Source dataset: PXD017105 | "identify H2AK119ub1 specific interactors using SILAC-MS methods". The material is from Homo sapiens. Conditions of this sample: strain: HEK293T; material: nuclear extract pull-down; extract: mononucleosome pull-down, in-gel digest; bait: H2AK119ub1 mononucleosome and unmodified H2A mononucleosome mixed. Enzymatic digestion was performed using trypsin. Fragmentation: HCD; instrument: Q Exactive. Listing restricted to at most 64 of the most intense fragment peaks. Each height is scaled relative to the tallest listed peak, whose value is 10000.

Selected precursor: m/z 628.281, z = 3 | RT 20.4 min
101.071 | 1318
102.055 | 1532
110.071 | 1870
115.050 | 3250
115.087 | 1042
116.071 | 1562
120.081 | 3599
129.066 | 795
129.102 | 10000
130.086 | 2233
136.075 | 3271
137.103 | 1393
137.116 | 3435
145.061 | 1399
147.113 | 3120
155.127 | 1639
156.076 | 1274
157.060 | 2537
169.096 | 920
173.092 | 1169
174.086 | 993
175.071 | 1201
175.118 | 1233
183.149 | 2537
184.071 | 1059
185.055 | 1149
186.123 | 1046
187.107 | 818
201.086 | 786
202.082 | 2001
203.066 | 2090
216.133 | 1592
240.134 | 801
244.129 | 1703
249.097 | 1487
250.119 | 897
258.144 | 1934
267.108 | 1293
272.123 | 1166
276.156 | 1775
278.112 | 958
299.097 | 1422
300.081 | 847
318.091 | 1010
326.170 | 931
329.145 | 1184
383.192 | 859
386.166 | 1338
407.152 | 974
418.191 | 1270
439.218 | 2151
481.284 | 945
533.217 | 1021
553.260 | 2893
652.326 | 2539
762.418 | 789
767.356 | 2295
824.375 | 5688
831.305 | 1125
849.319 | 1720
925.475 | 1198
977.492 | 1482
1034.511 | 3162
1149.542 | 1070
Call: GGSDDSSKDPID[Carbamidomethyl]VNYEK
Reliability: 70%
Fragment annotation:
mz,ion
102.06,imm. E
115.05,b2
129.10,y1-H2O
130.09,y1-NH3
136.08,imm. Y
147.11,y1
174.09,a3
184.07,b3-H2O
202.08,b3
258.14,y2-H2O
276.16,y2
299.10,b4-H2O
300.08,SDD-H2O internal
318.09,SDD internal
326.17,DPI internal
383.19,PID[Carbamidomethyl] internal
386.17,D[Carbamidomethyl]VN internal
407.15,NYE internal
418.19,DSSK internal
439.22,y3
553.26,y4
652.33,y5
824.38,y6
831.31,b9-H2O
849.32,b9
1034.51,y8
1149.54,y9